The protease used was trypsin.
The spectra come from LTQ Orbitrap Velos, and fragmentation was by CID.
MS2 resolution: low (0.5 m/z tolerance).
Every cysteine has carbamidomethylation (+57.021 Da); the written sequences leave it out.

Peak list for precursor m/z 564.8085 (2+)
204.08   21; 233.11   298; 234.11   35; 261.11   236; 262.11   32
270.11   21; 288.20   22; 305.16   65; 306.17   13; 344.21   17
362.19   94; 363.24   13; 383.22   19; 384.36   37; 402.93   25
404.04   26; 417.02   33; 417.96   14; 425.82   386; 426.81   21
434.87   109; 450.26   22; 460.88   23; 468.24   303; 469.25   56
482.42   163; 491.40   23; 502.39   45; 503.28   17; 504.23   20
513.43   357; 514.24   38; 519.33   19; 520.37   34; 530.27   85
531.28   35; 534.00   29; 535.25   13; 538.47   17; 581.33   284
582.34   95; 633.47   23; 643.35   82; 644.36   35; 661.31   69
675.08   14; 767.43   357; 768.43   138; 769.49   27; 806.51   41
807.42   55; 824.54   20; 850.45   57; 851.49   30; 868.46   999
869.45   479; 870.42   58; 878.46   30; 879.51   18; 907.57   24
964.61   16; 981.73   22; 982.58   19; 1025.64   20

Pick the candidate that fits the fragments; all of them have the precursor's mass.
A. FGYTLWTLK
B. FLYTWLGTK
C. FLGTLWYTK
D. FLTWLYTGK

Answer D: FLTWLYTGK. Match counts for b and y ions: 7 for A, 9 for B, 6 for C and 15 for D.

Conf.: 0.99
Peak identities: y(7) 868.46; y(7) 13C 869.45; y(7)-18^2+ 425.82; y(6) 767.43; y(4) 468.24; a(2) 233.11; y(5) 581.33; b(2) 261.11; y(8)-18^2+ 482.42; y(6) 13C 768.43; y(7)^2+ 434.87; y(5) 13C 582.34; b(3) 362.19; b(4)-18 530.27; b(5)-18 643.35; b(5) 661.31; y(3) 305.16; y(7)-18 850.45; y(4) 13C 469.25; b(6)-18 806.51; y(6)^2+ 384.36; b(5)-18 13C 644.36; b(4)-18 13C 531.28; b(7)-18 907.57; y(8)^2+ 491.40; y(4)-18 450.26; y(3)-17 288.20; y(2) 204.08; b(6) 824.54; b(3)-18 344.21; b(3) 13C 363.24